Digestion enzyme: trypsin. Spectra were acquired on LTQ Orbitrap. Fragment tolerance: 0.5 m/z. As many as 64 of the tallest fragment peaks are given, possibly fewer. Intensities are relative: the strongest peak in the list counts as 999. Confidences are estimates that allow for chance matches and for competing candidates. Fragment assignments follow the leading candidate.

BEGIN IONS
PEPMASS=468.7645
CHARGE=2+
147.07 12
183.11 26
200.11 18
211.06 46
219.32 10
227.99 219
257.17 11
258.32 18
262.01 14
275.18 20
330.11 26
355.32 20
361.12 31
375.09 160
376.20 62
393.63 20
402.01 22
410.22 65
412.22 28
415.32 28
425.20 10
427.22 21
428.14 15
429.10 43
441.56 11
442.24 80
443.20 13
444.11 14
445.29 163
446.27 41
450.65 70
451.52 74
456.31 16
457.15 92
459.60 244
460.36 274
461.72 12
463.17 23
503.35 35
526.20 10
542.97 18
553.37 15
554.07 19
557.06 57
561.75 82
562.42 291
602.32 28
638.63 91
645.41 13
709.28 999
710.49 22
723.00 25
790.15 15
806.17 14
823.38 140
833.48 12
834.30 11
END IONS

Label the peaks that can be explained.
211.06: b2-NH3, 227.99: b2, 375.09: b3, 412.22: y7++, 445.29: y4-H2O, 457.15: b4-NH3, 459.60: precursor-H2O++, 463.17: y4, 562.42: y5, 709.28: y6, 823.38: y7

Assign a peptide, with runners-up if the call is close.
{"INFVSTQK": "very strong"}